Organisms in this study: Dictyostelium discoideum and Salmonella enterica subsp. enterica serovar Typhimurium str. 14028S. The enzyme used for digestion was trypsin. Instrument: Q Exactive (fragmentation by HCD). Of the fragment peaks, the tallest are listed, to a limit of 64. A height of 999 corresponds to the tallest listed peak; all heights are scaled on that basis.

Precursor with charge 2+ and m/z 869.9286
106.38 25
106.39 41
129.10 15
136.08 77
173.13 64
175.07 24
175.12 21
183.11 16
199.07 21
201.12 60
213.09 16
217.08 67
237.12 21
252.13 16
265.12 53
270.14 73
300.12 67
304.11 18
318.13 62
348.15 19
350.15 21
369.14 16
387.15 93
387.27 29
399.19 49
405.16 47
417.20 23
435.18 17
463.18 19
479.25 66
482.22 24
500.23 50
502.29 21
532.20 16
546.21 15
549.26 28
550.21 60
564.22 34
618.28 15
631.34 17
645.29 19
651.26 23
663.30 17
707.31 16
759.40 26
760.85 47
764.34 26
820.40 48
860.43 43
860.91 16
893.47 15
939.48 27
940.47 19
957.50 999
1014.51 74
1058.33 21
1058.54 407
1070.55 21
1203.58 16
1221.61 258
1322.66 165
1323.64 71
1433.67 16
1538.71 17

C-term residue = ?
R = arginine.

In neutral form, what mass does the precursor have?
By the relation M = (m/z − 1.00728) × 2, M is 1737.843 Da.

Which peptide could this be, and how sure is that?
ISSETYTPTQEDVLR
Probability: 0.99

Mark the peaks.
imm. Y at 136.08, a2 at 173.13, int SS at 175.07, y1 at 175.12, b2-H2O at 183.11, int SE-H2O at 199.07, b2 at 201.12, int SE at 217.08, int TY-CO at 237.12, int TY at 265.12, b3-H2O at 270.14, int SET-H2O at 300.12, int SET at 318.13, y3 at 387.27, b4-H2O at 399.19, int SSET at 405.16, b4 at 417.20, y8^2+ at 479.25, b5-H2O at 500.23, y4 at 502.29, y5 at 631.34, b6-H2O at 663.30, y6 at 759.40, y13-H2O^2+ at 760.85, b7-H2O at 764.34, parent-H2O^2+ at 860.91, y8-H2O at 939.48, y8-NH3 at 940.47, y8 at 957.50, y9 at 1058.54, y10-H2O at 1203.58, y10 at 1221.61, y11 at 1322.66, y13 at 1538.71

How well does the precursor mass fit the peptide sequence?
Theoretical m/z = 869.9283, thus error = +0.3 ppm.

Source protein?
Guanine nucleotide-binding protein alpha-9 subunit (gpaI, Q54R41, Dictyostelium discoideum), residues 154 to 168.

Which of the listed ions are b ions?
b2 and b4.

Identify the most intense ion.
What appears at m/z 957.50 is y8, namely the last 8 residues (PTQEDVLR), charge 1+.